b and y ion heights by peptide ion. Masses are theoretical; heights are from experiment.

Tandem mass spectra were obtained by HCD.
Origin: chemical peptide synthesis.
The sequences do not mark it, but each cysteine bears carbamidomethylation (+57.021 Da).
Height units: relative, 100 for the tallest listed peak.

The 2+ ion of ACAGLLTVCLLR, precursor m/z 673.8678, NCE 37
[
{874.518, 100} = y7
{1115.661, 89} = y10
{761.434, 85} = y6
{1044.623, 73} = y9
{232.075, 49} = b2
{175.119, 25} = y1
{660.386, 25} = y5
{987.602, 22} = y8
{561.318, 20} = y4
{360.134, 12} = b4
{303.112, 8} = b3
{401.287, 7} = y3
{288.203, 6} = y2
{473.218, 4} = b5
]

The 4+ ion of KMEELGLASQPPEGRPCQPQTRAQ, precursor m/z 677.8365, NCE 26
[
{811.397, 100} = y14^2
{541.267, 68} = y14^3
{812.412, 35} = b15^2
{762.870, 32} = y13^2
{541.943, 26} = b15^3
{801.417, 16} = b7
{872.455, 11} = b8
{688.333, 9} = b6
{1087.545, 9} = b10
{508.916, 5} = y13^3
{436.731, 4} = b8^2
{631.312, 4} = b5
{649.823, 4} = y11^2
{480.247, 3} = b9^2
{714.344, 3} = y12^2
{918.942, 3} = y16^2
{959.487, 3} = b9
{147.076, 2} = y1
{401.212, 2} = b7^2
{603.321, 2} = y5
{700.374, 2} = y6
{875.426, 2} = y15^2
{518.228, 1} = b4
{954.461, 1} = y17^2
]

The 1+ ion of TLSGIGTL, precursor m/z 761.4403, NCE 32
[
{359.193, 100} = b4
{215.139, 94} = b2
{529.298, 49} = b6
{233.150, 35} = y2
{472.277, 31} = b5
{547.309, 29} = y6
{290.171, 25} = y3
]

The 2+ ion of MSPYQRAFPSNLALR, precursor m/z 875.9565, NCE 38
[
{175.119, 100} = y1
{770.452, 95} = y7
{988.557, 71} = y9
{917.520, 45} = y8
{763.356, 21} = b6
{766.920, 21} = y13^2
{1279.589, 21} = b11
{981.461, 18} = b8
{219.080, 15} = b2
{288.203, 14} = y2
{359.240, 10} = y3
{834.393, 10} = b7
{472.324, 8} = y4
{586.367, 8} = y5
{673.399, 8} = y6
{1463.710, 7} = b13
{479.196, 6} = b4
{607.254, 6} = b5
{810.436, 6} = y14^2
{1392.673, 6} = b12
{316.133, 5} = b3
{539.761, 5} = b9^2
{636.862, 5} = y11^2
{640.298, 5} = b11^2
{1165.546, 5} = b10
{1576.794, 5} = b14
]

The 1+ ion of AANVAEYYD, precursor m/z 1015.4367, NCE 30
[
{257.124, 100} = b3
{356.193, 59} = b4
{556.273, 41} = b6
{427.230, 27} = b5
{297.108, 23} = y2
{719.336, 23} = b7
{460.171, 10} = y3
{143.081, 9} = b2
]

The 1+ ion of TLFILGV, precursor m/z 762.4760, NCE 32
[
{362.207, 100} = b3
{215.139, 49} = b2
{475.292, 23} = b4
{288.192, 8} = y3
{588.376, 3} = b5
{175.108, 2} = y2
{401.276, 2} = y4
{118.086, 1} = y1
]

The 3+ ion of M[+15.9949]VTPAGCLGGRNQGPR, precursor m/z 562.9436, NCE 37
[
{670.336, 100} = y13^2
{720.860, 37} = y14^2
{247.111, 18} = b2
{621.810, 17} = y12^2
{586.291, 13} = y11^2
{348.159, 8} = b3
{770.394, 7} = y15^2
{175.119, 3} = y1
{557.780, 3} = y10^2
{329.193, 2} = y3
{421.223, 2} = y8^2
{477.765, 2} = y9^2
{571.295, 2} = y5
{457.252, 1} = y4
]

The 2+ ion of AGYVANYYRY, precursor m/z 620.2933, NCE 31
[
{849.389, 100} = y6
{292.129, 56} = b3
{778.352, 40} = y5
{948.457, 32} = y7
{501.246, 16} = y3
{664.309, 16} = y4
{391.198, 9} = b4
{338.182, 7} = y2
{462.235, 3} = b5
{129.066, 2} = b2
{1111.521, 2} = y8
{1168.542, 2} = y9
{474.732, 1} = y7^2
]

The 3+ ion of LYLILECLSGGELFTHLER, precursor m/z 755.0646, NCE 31
[
{277.155, 100} = b2
{390.239, 61} = b3
{880.935, 39} = y15^2
{1245.622, 37} = y11
{759.872, 30} = y13^2
{824.393, 28} = y14^2
{1158.590, 24} = y10
{655.352, 23} = y5
{802.421, 22} = y6
{937.477, 19} = y16^2
{623.315, 15} = y11^2
{994.019, 15} = y17^2
{503.323, 14} = b4
{554.305, 14} = y4
{915.505, 14} = y7
{417.246, 11} = y3
{175.119, 10} = y1
{304.162, 9} = y2
{679.857, 9} = y12^2
{1101.569, 9} = y9
{1358.706, 7} = y12
{579.799, 6} = y10^2
{1044.547, 6} = y8
{1518.737, 4} = y13
{616.407, 3} = b5
{401.714, 2} = y6^2
{551.288, 2} = y9^2
{1075.551, 1} = y18^2
]

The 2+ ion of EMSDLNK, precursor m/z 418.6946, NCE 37
[
{261.156, 100} = y2
{147.113, 58} = y1
{576.299, 57} = y5
{374.240, 37} = y3
{489.267, 23} = y4
{707.339, 3} = y6
]

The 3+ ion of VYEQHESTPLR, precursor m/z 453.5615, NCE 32
[
{702.378, 100} = y6
{573.336, 99} = y5
{420.222, 78} = y7^2
{630.304, 74} = y10^2
{839.437, 61} = y7
{175.119, 58} = y1
{385.256, 45} = y3
{486.303, 20} = y4
{548.773, 20} = y9^2
{967.496, 17} = y8
{484.251, 8} = y8^2
{263.139, 6} = b2
]

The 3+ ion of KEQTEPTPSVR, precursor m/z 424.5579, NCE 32
[
{458.272, 100} = y4
{616.294, 31} = b5
{175.119, 23} = y1
{361.219, 21} = y3
{229.640, 20} = y4^2
{656.373, 20} = y6
{487.251, 8} = b4
{559.320, 6} = y5
{258.145, 5} = b2
{386.203, 5} = b3
{274.187, 3} = y2
{328.690, 3} = y6^2
{407.701, 2} = b7^2
{572.286, 2} = y10^2
{814.394, 2} = b7
{499.743, 1} = b9^2
]

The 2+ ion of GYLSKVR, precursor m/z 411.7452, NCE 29
[
{489.314, 100} = y4
{602.398, 80} = y5
{221.092, 28} = b2
{301.703, 25} = y5^2
{402.282, 16} = y3
{175.119, 11} = y1
{274.187, 7} = y2
{383.235, 7} = y6^2
{245.161, 4} = y4^2
{334.176, 3} = b3
]